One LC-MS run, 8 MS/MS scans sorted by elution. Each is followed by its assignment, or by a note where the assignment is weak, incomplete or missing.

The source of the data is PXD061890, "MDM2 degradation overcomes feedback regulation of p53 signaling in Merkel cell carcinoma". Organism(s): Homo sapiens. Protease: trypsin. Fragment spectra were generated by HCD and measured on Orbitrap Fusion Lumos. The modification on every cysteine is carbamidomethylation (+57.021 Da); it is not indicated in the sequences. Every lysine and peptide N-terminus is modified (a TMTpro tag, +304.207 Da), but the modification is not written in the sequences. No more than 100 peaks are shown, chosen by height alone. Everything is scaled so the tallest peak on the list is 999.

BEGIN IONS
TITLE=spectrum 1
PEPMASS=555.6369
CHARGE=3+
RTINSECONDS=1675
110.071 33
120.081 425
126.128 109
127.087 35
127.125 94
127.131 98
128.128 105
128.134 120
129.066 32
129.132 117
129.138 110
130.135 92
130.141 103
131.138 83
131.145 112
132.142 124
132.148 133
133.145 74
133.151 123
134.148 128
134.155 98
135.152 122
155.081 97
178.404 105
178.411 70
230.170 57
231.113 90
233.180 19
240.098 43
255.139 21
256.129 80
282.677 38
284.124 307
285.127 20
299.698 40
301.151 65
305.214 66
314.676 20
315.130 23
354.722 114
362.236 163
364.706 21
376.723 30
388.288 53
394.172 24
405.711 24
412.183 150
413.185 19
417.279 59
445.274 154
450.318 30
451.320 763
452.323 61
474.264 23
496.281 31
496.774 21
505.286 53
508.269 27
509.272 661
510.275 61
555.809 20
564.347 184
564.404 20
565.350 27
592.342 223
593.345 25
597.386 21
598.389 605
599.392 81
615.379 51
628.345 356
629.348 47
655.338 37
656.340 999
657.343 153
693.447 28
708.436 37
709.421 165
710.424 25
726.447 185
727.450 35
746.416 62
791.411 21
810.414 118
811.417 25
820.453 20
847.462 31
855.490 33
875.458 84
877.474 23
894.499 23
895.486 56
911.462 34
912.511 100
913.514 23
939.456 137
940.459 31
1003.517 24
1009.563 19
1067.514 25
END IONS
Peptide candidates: {"GM[Oxidation]FPGEQFK": "very high, 99%"}
Modified residues: oxidation on M2
Precursor mass error: -0.0 ppm
Bond coverage: 8 of 8
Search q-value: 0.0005
Labelled peaks: F immonium 120.08, tag reporter 126.13, PG-28 internal 127.09, tag reporter 127.13, tag reporter 127.13, tag reporter 128.13, tag reporter 128.13, tag reporter 129.13, tag reporter 129.14, tag reporter 130.14, tag reporter 130.14, tag reporter 131.14, tag reporter 131.15, tag reporter 132.14, tag reporter 132.15, tag reporter 133.15, tag reporter 133.15, tag reporter 134.15, tag reporter 134.16, tag reporter 135.15, PG internal 155.08, PGE internal 284.12, PGE internal iso1 285.13, y2^2 299.70, tag ion 305.21, GEQ internal 315.13, b1 362.24, PGEQ internal 412.18, PGEQ internal iso1 413.19, b2-64 445.27, y1 451.32, y1 iso1 452.32, y6-18^2 496.28, y6-17^2 496.77, y6^2 505.29, b2 509.27, b2 iso1 510.28, b3-64 592.34, b3-64 iso1 593.35, y2 598.39, y2 iso1 599.39, a3 628.35, a3 iso1 629.35, b3 656.34, b3 iso1 657.34, y3-18 708.44, y3-17 709.42, y3-17 iso1 710.42, y3 726.45, y3 iso1 727.45, b5-64 746.42, b5 810.41, b5 iso1 811.42, y4 855.49, b6-64 875.46, y5-18 894.50, y5-17 895.49, a6 911.46, y5 912.51, y5 iso1 913.51, b6 939.46, b6 iso1 940.46, b7-64 1003.52, y6 1009.56, b7 1067.51

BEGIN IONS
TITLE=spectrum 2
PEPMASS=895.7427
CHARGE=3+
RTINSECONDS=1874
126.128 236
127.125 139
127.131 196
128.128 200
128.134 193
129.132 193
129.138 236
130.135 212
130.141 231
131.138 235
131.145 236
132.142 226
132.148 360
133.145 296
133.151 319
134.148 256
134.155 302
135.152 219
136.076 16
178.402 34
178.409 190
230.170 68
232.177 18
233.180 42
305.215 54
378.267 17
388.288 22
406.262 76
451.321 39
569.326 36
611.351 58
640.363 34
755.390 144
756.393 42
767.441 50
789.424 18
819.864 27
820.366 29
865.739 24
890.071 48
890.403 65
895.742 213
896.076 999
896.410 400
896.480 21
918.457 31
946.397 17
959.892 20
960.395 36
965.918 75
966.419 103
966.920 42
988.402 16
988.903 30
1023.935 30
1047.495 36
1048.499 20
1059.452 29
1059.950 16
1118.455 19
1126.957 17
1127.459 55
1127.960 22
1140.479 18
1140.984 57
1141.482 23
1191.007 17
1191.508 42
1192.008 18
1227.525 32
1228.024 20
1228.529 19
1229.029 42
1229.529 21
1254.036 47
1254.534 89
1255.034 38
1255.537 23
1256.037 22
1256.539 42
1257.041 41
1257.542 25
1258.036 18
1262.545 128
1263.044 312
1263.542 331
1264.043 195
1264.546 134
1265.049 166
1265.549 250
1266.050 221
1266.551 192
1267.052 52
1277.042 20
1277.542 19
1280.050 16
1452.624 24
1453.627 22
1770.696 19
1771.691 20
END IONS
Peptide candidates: {"TYADYESVNECMEGVCK and a sodium ion in place of a proton (+21.982 Da), position not fixed by the fragments": "high, 90%"}
Labelled peaks: tag reporter 126.13, tag reporter 127.13, tag reporter 127.13, tag reporter 128.13, tag reporter 128.13, tag reporter 129.13, tag reporter 129.14, tag reporter 130.14, tag reporter 130.14, tag reporter 131.14, tag reporter 131.15, tag reporter 132.14, tag reporter 132.15, tag reporter 133.15, tag reporter 133.15, tag reporter 134.15, tag reporter 134.16, tag reporter 135.15, Y immonium 136.08, tag ion 305.22, a1 378.27, b1 406.26, y1 451.32, b2 569.33, y2 611.35, b3 640.36, b4 755.39, b4 iso1 756.39, y4 767.44, y11^2 819.86, y11^2 iso1 820.37, prec-17^3 890.07, prec-17^3 iso1 890.40, prec^3 895.74, b5 918.46, y13^2 965.92, y13^2 iso1 966.42, y13^2 iso2 966.92, b6 1047.50, b6 iso1 1048.50, y16^2 1140.48, y9 1452.62, y9 iso1 1453.63

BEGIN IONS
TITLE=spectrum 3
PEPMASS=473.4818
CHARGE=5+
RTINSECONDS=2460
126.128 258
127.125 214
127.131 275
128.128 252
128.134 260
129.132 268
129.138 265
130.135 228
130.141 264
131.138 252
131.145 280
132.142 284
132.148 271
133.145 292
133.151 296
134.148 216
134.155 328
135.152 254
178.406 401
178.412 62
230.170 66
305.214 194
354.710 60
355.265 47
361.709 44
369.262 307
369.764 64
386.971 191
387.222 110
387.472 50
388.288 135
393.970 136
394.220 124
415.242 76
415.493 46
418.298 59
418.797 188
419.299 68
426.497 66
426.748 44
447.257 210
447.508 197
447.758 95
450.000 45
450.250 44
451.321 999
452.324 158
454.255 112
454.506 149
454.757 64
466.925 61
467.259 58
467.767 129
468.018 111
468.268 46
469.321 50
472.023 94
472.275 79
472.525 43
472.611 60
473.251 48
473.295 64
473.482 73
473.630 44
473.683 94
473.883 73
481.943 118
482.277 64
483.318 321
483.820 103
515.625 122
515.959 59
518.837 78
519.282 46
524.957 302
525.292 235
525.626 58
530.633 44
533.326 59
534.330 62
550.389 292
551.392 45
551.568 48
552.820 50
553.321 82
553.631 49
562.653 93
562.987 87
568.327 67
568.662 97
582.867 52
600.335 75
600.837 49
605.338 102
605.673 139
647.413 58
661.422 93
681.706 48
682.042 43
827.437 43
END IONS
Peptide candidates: {"KVEAQLQELQVK, carrying a calcium ion in place of two protons (+37.947 Da) at an undetermined site": "high, 90%"}
Labelled peaks: tag reporter 126.13, tag reporter 127.13, tag reporter 127.13, tag reporter 128.13, tag reporter 128.13, tag reporter 129.13, tag reporter 129.14, tag reporter 130.14, tag reporter 130.14, tag reporter 131.14, tag reporter 131.15, tag reporter 132.14, tag reporter 132.15, tag reporter 133.15, tag reporter 133.15, tag reporter 134.15, tag reporter 134.16, tag reporter 135.15, tag ion 305.21, b1^2 369.26, b1^2 iso1 369.76, b2^2 418.80, b2^2 iso1 419.30, y1 451.32, y1 iso1 452.32, prec^5 473.48, prec^5 iso1 473.68, prec^5 iso2 473.88, b3^2 483.32, b3^2 iso1 483.82, b4^2 518.84, y2 550.39, y2 iso1 551.39, b5^2 582.87, y7^2 600.34, y7^2 iso1 600.84, y3-17 661.42

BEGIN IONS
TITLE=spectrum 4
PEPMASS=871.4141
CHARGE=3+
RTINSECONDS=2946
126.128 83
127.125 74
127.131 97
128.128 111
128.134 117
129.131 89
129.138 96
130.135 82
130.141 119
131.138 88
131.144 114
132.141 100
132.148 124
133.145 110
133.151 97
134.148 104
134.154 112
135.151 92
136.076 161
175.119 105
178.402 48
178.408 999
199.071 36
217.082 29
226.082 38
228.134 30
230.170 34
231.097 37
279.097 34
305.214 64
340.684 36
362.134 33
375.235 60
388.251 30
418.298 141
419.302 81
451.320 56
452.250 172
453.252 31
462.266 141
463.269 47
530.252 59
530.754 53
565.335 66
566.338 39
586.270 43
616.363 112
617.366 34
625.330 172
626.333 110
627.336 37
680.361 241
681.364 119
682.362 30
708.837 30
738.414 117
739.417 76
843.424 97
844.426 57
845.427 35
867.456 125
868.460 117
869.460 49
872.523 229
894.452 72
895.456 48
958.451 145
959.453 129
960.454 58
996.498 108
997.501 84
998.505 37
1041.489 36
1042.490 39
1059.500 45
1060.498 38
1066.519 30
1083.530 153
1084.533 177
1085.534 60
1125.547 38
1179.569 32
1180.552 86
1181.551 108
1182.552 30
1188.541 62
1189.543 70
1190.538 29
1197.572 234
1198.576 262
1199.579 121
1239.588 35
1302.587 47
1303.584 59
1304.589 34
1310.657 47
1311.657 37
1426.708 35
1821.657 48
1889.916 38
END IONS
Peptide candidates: {"M[Oxidation]LDYDTENLNSEEIYSSLR": "very high, 99%"}
Modified residues: oxidation on M1
Precursor mass error: -3.0 ppm
Bond coverage: 17 of 18
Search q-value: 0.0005
Labelled peaks: tag reporter 126.13, tag reporter 127.13, tag reporter 127.13, tag reporter 128.13, tag reporter 128.13, tag reporter 129.13, tag reporter 129.14, tag reporter 130.14, tag reporter 130.14, tag reporter 131.14, tag reporter 131.14, tag reporter 132.14, tag reporter 132.15, tag reporter 133.15, tag reporter 133.15, tag reporter 134.15, tag reporter 134.15, tag reporter 135.15, Y immonium 136.08, y1 175.12, DT-18 internal 199.07, DT internal 217.08, NL internal 228.13, TE internal 231.10, DY internal 279.10, tag ion 305.21, y3 375.24, b1 452.25, b1 iso1 453.25, y4 462.27, y4 iso1 463.27, b2 565.34, b2 iso1 566.34, b3-64 616.36, b3-64 iso1 617.37, y5 625.33, y5 iso1 626.33, y5 iso2 627.34, b3 680.36, b3 iso1 681.36, b3 iso2 682.36, y6 738.41, y6 iso1 739.42, b4 843.42, b4 iso1 844.43, b4 iso2 845.43, y7 867.46, y7 iso1 868.46, y7 iso2 869.46, b5-64 894.45, b5-64 iso1 895.46, b5 958.45, b5 iso1 959.45, b5 iso2 960.45, y8 996.50, y8 iso1 997.50, y8 iso2 998.51, b6-18 1041.49, b6-18 iso1 1042.49, b6 1059.50, b6 iso1 1060.50, y9 1083.53, y9 iso1 1084.53, y9 iso2 1085.53, y10-18 1179.57, y10-17 1180.55, y10-17 iso1 1181.55, y10-17 iso2 1182.55, b7 1188.54, b7 iso1 1189.54, b7 iso2 1190.54, y10 1197.57, y10 iso1 1198.58, y10 iso2 1199.58, b8 1302.59, b8 iso1 1303.58, b8 iso2 1304.59, y11 1310.66, y11 iso1 1311.66

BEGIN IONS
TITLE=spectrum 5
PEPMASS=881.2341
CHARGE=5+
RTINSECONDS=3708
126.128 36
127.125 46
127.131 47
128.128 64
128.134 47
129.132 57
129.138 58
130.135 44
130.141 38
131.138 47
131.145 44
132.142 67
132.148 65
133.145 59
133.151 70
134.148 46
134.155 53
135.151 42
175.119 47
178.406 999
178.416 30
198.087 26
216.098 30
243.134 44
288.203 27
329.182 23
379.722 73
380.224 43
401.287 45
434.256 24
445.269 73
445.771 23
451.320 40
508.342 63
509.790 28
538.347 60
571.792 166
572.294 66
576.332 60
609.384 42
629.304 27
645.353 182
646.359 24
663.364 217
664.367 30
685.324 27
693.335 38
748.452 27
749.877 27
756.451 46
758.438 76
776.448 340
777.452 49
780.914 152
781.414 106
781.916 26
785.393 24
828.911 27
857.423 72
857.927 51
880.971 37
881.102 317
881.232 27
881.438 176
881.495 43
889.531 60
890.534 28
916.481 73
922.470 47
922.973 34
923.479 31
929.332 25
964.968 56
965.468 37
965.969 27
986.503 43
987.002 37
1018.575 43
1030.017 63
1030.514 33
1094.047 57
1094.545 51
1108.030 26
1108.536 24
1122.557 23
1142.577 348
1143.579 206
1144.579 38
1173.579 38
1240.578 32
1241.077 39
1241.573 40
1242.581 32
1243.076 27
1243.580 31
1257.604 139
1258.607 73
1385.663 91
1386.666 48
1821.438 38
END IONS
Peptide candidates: {"EAASLLEAGEERPGEQSQGTQSQGSALQDPECFAHLLR picked at isotope +1": "very high, 99%"}
Modified residues: only the fixed ones
Bond coverage: 27 of 37
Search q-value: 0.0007
Labelled peaks: tag reporter 126.13, tag reporter 127.13, tag reporter 127.13, tag reporter 128.13, tag reporter 128.13, tag reporter 129.13, tag reporter 129.14, tag reporter 130.14, tag reporter 130.14, tag reporter 131.14, tag reporter 131.15, tag reporter 132.14, tag reporter 132.15, tag reporter 133.15, tag reporter 133.15, tag reporter 134.15, tag reporter 134.16, tag reporter 135.15, y1 175.12, QS-18 internal 198.09, QS internal 216.10, LE internal 243.13, y2 288.20, GSAL internal 329.18, y3 401.29, b1 434.26, y4 538.35, y9^2 571.79, y9^2 iso1 572.29, b3 576.33, y5 609.38, y10^2 629.30, b4-18 645.35, b4-18 iso1 646.36, b4 663.36, b4 iso1 664.37, y11^2 693.34, a5 748.45, y12^2 749.88, y6 756.45, b5-18 758.44, b5 776.45, b5 iso1 777.45, b12^2 780.91, b12^2 iso1 781.41, b12^2 iso2 781.92, y13^2 785.39, y14^2 828.91, y15^2 857.42, y15^2 iso1 857.93, b6 889.53, b6 iso1 890.53, y7 916.48, b15^2 922.47, b15^2 iso1 922.97, b15^2 iso2 923.48, y17^2 964.97, y17^2 iso1 965.47, y17^2 iso2 965.97, b16^2 986.50, b16^2 iso1 987.00, b7 1018.58, b17^2 1030.02, b17^2 iso1 1030.51, b18^2 1094.05, b18^2 iso1 1094.55, y20^2 1108.03, y20^2 iso1 1108.54, b19^2 1122.56, y9 1142.58, y9 iso1 1143.58, y9 iso2 1144.58, y10-17 1240.58, y10-17 iso1 1241.57, y10-17 iso2 1242.58, y10-17 iso3 1243.58, y10 1257.60, y10 iso1 1258.61, y11 1385.66, y11 iso1 1386.67

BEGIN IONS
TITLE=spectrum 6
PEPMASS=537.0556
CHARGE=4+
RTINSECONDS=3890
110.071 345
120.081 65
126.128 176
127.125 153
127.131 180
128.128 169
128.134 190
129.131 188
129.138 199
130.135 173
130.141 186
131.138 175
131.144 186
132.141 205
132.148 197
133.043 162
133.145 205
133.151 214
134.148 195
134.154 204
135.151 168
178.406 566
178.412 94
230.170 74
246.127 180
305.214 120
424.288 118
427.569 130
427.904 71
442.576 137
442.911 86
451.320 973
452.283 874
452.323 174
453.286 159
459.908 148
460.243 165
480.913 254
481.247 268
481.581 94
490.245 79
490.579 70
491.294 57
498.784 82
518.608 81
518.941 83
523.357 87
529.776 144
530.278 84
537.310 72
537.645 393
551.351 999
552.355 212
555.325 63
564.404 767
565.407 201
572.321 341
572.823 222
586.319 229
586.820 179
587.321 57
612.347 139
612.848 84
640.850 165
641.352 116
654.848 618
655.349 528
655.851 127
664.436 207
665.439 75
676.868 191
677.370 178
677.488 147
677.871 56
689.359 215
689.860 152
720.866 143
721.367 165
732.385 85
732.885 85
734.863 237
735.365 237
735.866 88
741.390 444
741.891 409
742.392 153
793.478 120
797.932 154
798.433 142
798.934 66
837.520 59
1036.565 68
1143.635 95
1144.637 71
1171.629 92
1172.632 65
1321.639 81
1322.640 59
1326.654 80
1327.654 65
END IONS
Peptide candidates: none found

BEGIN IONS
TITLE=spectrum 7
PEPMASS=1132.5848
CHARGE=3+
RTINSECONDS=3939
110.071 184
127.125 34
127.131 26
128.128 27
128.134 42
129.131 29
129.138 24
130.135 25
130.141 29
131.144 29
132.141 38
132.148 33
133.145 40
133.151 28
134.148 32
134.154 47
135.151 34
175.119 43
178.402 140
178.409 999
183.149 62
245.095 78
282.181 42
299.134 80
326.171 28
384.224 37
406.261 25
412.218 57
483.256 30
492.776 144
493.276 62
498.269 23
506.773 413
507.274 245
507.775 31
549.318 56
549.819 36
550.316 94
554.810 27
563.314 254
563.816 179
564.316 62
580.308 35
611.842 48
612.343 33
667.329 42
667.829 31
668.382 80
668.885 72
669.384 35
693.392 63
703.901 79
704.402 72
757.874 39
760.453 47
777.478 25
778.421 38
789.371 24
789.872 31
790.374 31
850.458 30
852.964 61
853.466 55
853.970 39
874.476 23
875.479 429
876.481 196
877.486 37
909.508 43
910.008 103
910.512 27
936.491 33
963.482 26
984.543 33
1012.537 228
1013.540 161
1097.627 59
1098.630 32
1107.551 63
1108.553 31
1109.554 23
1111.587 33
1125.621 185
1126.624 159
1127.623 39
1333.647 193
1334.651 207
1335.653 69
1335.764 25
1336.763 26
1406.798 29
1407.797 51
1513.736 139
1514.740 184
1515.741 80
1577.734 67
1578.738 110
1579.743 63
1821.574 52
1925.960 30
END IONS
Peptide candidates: {"TGSPLDHLPIAPSNLPM[Oxidation]PEGNSAFTQQVR picked at isotope +1": "very high, 98%"}
Modified residues: oxidation on M17
Bond coverage: 16 of 28
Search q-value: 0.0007
Labelled peaks: H immonium 110.07, tag reporter 127.13, tag reporter 127.13, tag reporter 128.13, tag reporter 128.13, tag reporter 129.13, tag reporter 129.14, tag reporter 130.14, tag reporter 130.14, tag reporter 131.14, tag reporter 132.14, tag reporter 132.15, tag reporter 133.15, tag reporter 133.15, tag reporter 134.15, tag reporter 134.15, tag reporter 135.15, y1 175.12, PM[Oxidation] internal 245.10, PIA internal 282.18, PSN internal 299.13, PLD internal 326.17, b1 406.26, PSNL internal 412.22, b7^2 506.77, b7^2 iso1 507.27, b7^2 iso2 507.78, b3 550.32, b8^2 563.31, b8^2 iso1 563.82, b8^2 iso2 564.32, PIAPSN internal 580.31, b9^2 611.84, b9^2 iso1 612.34, y12^2 667.33, y12^2 iso1 667.83, b10^2 668.38, b10^2 iso1 668.89, b10^2 iso2 669.38, b11^2 703.90, b11^2 iso1 704.40, b5 760.45, y6 778.42, y14^2 789.37, y14^2 iso1 789.87, y14^2 iso2 790.37, b14^2 852.96, b14^2 iso1 853.47, b14^2 iso2 853.97, b6 875.48, b6 iso1 876.48, b6 iso2 877.49, b15^2 909.51, b15^2 iso1 910.01, b15^2 iso2 910.51, y8 936.49, a7 984.54, b7 1012.54, b7 iso1 1013.54, a8 1097.63, a8 iso1 1098.63, y10 1107.55, y10 iso1 1108.55, y10 iso2 1109.55, b8 1125.62, b8 iso1 1126.62, b8 iso2 1127.62, y12 1333.65, y12 iso1 1334.65, y12 iso2 1335.65, b10 1335.76, b10 iso1 1336.76, b11 1406.80, b11 iso1 1407.80, y14-64 1513.74, y14-64 iso1 1514.74, y14-64 iso2 1515.74, y14 1577.73, y14 iso1 1578.74, y14 iso2 1579.74

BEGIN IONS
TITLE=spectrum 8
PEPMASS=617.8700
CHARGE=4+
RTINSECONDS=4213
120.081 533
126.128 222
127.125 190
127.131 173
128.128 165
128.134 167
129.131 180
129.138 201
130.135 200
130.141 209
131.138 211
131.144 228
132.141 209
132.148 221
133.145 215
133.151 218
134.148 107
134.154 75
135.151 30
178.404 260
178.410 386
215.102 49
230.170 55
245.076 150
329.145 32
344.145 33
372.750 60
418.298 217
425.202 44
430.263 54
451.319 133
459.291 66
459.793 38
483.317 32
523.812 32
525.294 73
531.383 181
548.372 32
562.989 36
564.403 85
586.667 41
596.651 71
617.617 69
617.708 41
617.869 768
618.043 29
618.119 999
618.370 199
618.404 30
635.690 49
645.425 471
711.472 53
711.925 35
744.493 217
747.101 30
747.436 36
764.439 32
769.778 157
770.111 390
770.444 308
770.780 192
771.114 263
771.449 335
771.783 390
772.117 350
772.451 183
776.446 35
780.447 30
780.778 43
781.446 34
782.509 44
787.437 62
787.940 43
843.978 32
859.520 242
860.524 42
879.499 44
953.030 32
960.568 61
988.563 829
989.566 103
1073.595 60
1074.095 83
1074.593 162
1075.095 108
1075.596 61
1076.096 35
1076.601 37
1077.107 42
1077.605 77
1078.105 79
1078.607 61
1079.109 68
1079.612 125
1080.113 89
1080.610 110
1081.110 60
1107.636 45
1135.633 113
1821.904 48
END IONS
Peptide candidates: {"KVESLQEEIAFLK with a sodium ion in place of a proton (+21.982 Da); the site is not settled": "moderate, 75%", "other": "very low, 25%"}
Labelled peaks: F immonium 120.08, tag reporter 126.13, tag reporter 127.13, tag reporter 127.13, tag reporter 128.13, tag reporter 128.13, tag reporter 129.13, tag reporter 129.14, tag reporter 130.14, tag reporter 130.14, tag reporter 131.14, tag reporter 131.14, tag reporter 132.14, tag reporter 132.15, tag reporter 133.15, tag reporter 133.15, tag reporter 134.15, tag reporter 134.15, tag reporter 135.15, y1 451.32, b3^2 483.32, y6^2 523.81, y2 564.40, prec^4 617.87, prec^4 iso1 618.12, prec^4 iso2 618.37, y3 711.47, b7^2 711.93, y4 782.51, b8^2 787.44, b8^2 iso1 787.94, b9^2 843.98, b10^2 879.50, b11^2 953.03